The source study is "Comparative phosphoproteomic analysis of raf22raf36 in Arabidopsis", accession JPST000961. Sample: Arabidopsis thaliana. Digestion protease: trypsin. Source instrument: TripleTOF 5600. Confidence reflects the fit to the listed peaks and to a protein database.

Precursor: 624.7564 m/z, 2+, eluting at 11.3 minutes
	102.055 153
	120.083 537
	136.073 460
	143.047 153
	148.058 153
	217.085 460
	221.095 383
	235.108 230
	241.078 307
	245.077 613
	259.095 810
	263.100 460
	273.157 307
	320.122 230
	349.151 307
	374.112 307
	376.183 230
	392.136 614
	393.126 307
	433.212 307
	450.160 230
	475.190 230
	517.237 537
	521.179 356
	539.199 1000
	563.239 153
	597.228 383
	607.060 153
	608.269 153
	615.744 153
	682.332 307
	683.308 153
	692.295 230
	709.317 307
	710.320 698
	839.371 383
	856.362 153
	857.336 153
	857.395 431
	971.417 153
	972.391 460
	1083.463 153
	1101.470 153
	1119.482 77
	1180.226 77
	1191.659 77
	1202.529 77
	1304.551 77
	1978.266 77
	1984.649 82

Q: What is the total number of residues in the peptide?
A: The peptide has 11 residues.

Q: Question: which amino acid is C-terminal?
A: It is glutamate (E).

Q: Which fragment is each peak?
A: y1 +E (148.058), y3 +DE (392.136), y4 +F (539.199), y6 +GL (709.317), y7 +F (856.362), y8 +D (971.417), b2 +YG (221.095), b6 (597.228), b7 +L (710.320), b8 +F (857.395), b9 +D (972.391), b10 +E (1101.470), y2-H2O (259.095), y3-H2O (374.112), y4-H2O (521.179), b7-H2O (692.295), b8-H2O (839.371), b10-H2O (1083.463), parent-H2O++ (615.744), int. DE-CO (217.085), int. DE (245.077), int. DFGL (433.212), Imm-E (102.055), Imm-F (120.083), Imm-Y (136.073)

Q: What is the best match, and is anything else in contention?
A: YGGDFGLFDEE - high, 99%

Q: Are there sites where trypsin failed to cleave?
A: None present.

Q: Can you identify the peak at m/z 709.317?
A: The ion y6 gives the peak at m/z 709.317; it corresponds to the last 6 residues (GLFDEE), charge 1+.

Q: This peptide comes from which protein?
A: Large ribosomal subunit protein uL10y (RPP0B, Q42112), residues 310 to 320 (other genes whose proteins hold it: 1).